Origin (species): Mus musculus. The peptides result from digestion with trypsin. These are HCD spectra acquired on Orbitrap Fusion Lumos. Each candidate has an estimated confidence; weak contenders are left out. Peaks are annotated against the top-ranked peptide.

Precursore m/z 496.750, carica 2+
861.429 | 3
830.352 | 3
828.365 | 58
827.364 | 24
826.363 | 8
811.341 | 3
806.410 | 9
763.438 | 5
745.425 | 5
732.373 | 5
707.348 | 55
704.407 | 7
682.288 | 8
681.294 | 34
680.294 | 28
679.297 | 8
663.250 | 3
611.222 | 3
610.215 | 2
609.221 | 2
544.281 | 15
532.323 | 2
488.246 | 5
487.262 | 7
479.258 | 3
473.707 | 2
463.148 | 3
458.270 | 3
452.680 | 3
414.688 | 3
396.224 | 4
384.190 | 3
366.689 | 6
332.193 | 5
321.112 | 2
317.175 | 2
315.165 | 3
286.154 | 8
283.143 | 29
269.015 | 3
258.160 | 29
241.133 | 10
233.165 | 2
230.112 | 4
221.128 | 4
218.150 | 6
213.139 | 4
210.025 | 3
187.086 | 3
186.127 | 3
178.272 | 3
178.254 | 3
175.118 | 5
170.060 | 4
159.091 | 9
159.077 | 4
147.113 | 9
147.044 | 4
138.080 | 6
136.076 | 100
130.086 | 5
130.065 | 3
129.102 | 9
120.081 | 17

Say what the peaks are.
y1: 175.12
y5: 487.26
y6: 544.28
y7: 707.35
y8: 806.41
b2: 286.15
a2: 258.16
immonium Y: 136.08
immonium W: 159.09

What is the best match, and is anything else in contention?
WVYGPGGTR
Posterior probability: 0.99

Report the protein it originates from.
Dynactin subunit 3 (Dctn3, Q9Z0Y1), residues 20 to 28.